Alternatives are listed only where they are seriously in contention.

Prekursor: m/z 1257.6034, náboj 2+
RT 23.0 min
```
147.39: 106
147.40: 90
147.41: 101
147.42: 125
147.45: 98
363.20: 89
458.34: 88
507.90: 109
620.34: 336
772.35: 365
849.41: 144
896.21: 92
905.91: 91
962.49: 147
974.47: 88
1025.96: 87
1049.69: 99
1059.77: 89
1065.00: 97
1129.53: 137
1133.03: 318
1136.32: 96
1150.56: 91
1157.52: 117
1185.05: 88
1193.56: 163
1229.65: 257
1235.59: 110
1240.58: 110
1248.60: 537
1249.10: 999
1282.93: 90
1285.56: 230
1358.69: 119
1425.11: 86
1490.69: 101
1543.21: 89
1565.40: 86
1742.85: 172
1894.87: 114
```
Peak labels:
  363.20 y3 +STR
  620.34 y5 +KE
  849.41 y8 +GGD
  962.49 y9 +L
  1229.65 y12 +PAV
  1358.69 y13 +E
  1742.85 y17
  1065.00 y20++ +EQE
  1129.53 y21++ +E
  1193.56 y22++ +Q
  772.35 b6
  1285.56 b11
  1894.87 b18
  1185.05 y22-NH3++
  1248.60 parent-H2O++
  1249.10 parent-NH3++
Peptide call: KQEEQEPTGEEPAVLGGDKESTR, 0.90
Mods: none
Theoretical neutral mass: 2513.1882 Da
Intensity explained: 61%
Measured neutral mass: 2513.192 Da

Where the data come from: Sample details: run type: standard. Method used for fragmentation: HCD. Origin: chemical peptide synthesis.